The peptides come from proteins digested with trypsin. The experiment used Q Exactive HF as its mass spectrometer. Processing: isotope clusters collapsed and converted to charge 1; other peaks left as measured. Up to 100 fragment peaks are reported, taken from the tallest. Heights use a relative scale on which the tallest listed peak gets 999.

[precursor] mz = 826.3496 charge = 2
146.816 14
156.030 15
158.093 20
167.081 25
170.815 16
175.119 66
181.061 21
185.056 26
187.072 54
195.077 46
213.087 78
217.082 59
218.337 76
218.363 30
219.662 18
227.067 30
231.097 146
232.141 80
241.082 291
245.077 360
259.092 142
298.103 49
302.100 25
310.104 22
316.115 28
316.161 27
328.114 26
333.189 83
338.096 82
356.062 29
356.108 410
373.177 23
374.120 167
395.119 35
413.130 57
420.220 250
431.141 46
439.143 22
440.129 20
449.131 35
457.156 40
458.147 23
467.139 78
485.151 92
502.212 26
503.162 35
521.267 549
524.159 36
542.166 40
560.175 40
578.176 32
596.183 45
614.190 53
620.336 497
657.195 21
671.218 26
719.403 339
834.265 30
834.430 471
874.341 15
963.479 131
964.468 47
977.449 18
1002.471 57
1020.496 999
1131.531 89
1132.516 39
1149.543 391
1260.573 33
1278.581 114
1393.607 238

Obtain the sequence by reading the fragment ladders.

Charge 2+ and m/z 826.3496 put the neutral mass of the precursor at 1650.685 Da.

y ladder (C-terminus first), start = water + proton (19.018):
y1 175.119: +156.101 = R
y2 232.141: +57.022 = G
y3 333.189: +101.048 = T
y4 420.220: +87.031 = S
y5 521.267: +101.047 = T
y6 620.336: +99.069 = V
y7 719.403: +99.067 = V
y8 834.430: +115.027 = D
y9 963.479: +129.049 = E
y10 1020.496: +57.017 = G
y11 1149.543: +129.047 = E
y12 1278.581: +129.038 = E
y13 1393.607: +115.026 = D
Step from the final y ion to the whole peptide (MH+): 258.08 = perhaps E + E

b-ion series, N-terminus onward, starting at 1.007 (a proton):
b2 259.092: +258.085 = perhaps E + E
b3 374.120: +115.028 = D
b4 503.162: +129.042 = E

Combined: <258.085>DEEGEDVVTSTGR. These steps give only the mass of each gap.

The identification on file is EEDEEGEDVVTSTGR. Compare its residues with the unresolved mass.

258.085 Da is EE, whose residues add up to 258.085.
The peptide's calculated mass is 1650.686 Da.

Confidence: high
What each peak is:
m/z 158.093: y1-NH3
m/z 175.119: y1
m/z 187.072: int EG
m/z 217.082: int ED-CO
m/z 227.067: int ED-H2O
m/z 231.097: a2
m/z 232.141: y2
m/z 241.082: b2-H2O
m/z 245.077: int ED
m/z 259.092: b2
m/z 298.103: int EEG-H2O
m/z 302.100: int GED
m/z 316.115: int EEG
m/z 316.161: y3-NH3
m/z 333.189: y3
m/z 356.108: b3-H2O
m/z 374.120: b3
m/z 420.220: y4
m/z 431.141: int DEEG
m/z 485.151: b4-H2O
m/z 503.162: b4
m/z 521.267: y5
m/z 614.190: b5-H2O
m/z 620.336: y6
m/z 671.218: b6-H2O
m/z 719.403: y7
m/z 834.430: y8
m/z 963.479: y9
m/z 1020.496: y10
m/z 1131.531: y11-H2O
m/z 1132.516: y11-NH3
m/z 1149.543: y11
m/z 1260.573: y12-H2O
m/z 1278.581: y12
m/z 1393.607: y13